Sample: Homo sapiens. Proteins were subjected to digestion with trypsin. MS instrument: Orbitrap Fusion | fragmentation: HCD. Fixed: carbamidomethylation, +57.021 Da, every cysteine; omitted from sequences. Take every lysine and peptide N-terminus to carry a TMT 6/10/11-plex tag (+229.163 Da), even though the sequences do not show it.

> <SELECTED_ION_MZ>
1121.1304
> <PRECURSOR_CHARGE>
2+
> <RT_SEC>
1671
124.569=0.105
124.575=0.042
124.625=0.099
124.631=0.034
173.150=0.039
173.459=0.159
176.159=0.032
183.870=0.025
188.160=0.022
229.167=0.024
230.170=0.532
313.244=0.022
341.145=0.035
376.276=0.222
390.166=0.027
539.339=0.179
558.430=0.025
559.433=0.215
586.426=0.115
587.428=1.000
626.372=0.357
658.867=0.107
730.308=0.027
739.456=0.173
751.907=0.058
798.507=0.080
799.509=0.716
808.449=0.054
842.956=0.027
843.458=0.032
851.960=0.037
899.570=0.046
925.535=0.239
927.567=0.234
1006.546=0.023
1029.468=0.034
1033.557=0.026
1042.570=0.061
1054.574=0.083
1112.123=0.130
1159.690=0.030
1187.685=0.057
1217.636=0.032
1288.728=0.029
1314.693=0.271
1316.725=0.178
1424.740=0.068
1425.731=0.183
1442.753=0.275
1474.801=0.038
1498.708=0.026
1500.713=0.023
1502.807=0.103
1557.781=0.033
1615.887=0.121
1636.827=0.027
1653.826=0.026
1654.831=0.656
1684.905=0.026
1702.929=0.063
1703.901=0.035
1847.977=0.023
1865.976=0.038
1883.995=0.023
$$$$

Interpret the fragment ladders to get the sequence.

In neutral form, the 2+ precursor at m/z 1121.1304 has a mass of 2240.246 Da.

y series (read from the C-terminus; start 19.018, water plus a proton):
y1 376.276: +357.258 = K(+229.16)
y2 539.339: +163.063 = Y
y3 626.372: +87.033 = S
y4 739.456: +113.084 = L/I
y5 925.535: +186.079 = W
y6 1054.574: +129.039 = E
y7 1217.636: +163.062 = Y
y8 1314.693: +97.057 = P
y9 1442.753: +128.060 = Q
y10 1557.781: +115.028 = D
y11 1654.831: +97.050 = P
Mass difference, last y ion to MH+: 586.42 = K(+229.16) with the terminal +229.16

The b ions, taken from the N-terminus, build up from a proton (1.007):
b1 587.428: +586.421 = K(+229.16) with the terminal +229.16
b3 799.509: +212.081 = a gap that may be D + P (this step gives no order)
b4 927.567: +128.058 = Q
b6 1187.685: +260.118 = a gap that may be L/I + M(+15.99), or P + Y (this step gives no order)
b7 1316.725: +129.040 = E
b8 1502.807: +186.082 = W
b9 1615.887: +113.080 = L/I
b10 1702.929: +87.042 = S
b11 1865.976: +163.047 = Y
How far from the last b ion to MH+ minus water? 357.27 = K(+229.16)

Peptide: KPDQPYEWLSYK | calculated mass: 2240.245 Da. The steps do not tell L from I, so the letters chosen there are not shown by the ladders.

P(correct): 0.99
Interpreted peaks: b1+ = 587.428 | b3+ = 799.509 | y11+ = 1654.831 | whole tag = 230.170 | y3+ = 626.372 | y9+ = 1442.753 | y8+ = 1314.693 | y5+ = 925.535 | b4+ = 927.567 | y1+ = 376.276 | a1+ = 559.433 | y9-NH3+ = 1425.731 | y2+ = 539.339 | b7+ = 1316.725 | y4+ = 739.456 | precursor-H2O++ = 1112.123 | b9+ = 1615.887 | b7++ = 658.867 | b8+ = 1502.807 | y6+ = 1054.574 | y9-H2O+ = 1424.740 | b10+ = 1702.929 | b8++ = 751.907 | b6+ = 1187.685 | b9++ = 808.449 | a4+ = 899.570 | a8+ = 1474.801 | b11+ = 1865.976 | b10++ = 851.960 | internal-PDQ = 341.145 | y10+ = 1557.781 | b10-NH3++ = 843.458 | y7+ = 1217.636 | a6+ = 1159.690 | a7+ = 1288.728 | internal-PYE = 390.166 | b10-H2O++ = 842.956 | internal-PDQPYE = 730.308 | y11-H2O+ = 1636.827 | b10-H2O+ = 1684.905 | b11-H2O+ = 1847.977